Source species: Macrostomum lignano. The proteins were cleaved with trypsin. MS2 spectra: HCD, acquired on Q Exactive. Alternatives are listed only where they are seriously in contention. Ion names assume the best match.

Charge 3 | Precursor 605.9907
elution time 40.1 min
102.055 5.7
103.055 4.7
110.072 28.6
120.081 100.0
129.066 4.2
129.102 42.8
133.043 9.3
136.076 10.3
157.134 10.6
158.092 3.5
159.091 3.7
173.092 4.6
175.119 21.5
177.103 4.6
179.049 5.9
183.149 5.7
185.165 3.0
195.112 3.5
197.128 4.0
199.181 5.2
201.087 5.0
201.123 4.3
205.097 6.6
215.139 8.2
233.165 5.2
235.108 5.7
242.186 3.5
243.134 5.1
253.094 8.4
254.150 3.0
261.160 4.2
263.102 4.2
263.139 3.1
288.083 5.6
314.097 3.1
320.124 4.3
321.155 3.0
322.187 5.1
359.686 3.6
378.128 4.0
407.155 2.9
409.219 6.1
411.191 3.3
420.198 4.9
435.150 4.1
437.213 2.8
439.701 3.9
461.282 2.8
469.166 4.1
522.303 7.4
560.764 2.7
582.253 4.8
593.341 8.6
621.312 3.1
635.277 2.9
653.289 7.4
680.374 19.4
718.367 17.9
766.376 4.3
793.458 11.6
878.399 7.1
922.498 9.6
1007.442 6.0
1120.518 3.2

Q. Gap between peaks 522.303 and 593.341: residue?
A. Measured gap 71.038 versus residue mass 71.037: a match to alanine (A).

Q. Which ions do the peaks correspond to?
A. 175.12: y1 +R, 409.22: y3 +AY, 522.30: y4 +L, 593.34: y5 +A, 680.37: y6 +S, 793.46: y7 +L, 922.50: y8 +E, 322.19: b3 +ALH, 437.21: b4 +D, 653.29: b6 +SE, 766.38: b7 +L, 158.09: y1-17, 321.16: y2-17, 635.28: b6-18, 157.13: a2, 469.17: HDSE internal, 102.06: imm(E), 110.07: imm(H), 136.08: imm(Y)

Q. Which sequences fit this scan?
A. ALHDSELKELSALAYR
Certainty: 99%
Likely co-fragmented peptide: FGDDFLLEC(cam)PC(cam)TGKR, charge 3, m/z 605.61; its peaks: 205.10: b2, 320.12: b3, 435.15: b4, 461.28: y4, 621.31: y5, 718.37: y6, 878.40: y7, 1007.44: y8, 1120.52: y9